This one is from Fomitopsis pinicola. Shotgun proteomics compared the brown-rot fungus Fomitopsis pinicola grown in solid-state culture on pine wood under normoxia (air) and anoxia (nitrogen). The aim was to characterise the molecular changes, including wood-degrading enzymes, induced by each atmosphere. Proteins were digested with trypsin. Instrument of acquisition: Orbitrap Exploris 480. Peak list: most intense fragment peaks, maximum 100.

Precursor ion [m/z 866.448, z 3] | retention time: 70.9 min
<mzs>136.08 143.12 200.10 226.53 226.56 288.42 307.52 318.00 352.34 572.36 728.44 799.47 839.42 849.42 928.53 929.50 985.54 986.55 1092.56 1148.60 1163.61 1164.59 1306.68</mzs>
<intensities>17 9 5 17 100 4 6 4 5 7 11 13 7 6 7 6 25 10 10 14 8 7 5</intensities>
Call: AVGMGRPFLYAQSAYGEAGVVQAVR (probable, 90%)
Backbone bonds with an ion: 10 of 24
Measured neutral mass: 2596.322 Da
Residues the ladder does not order: A1-L9, S13-A14, G19-V20, V21-R25
What each peak is:
ion	m/z
y5+	572.36
y7+	728.44
y8+	799.47
y9+	928.53
y10+	985.54
y11+	1148.60
y13+	1306.68
b9+	929.50
b10+	1092.56
b11+	1163.61
a2+	143.12
internal AQ	200.10
immonium Y	136.08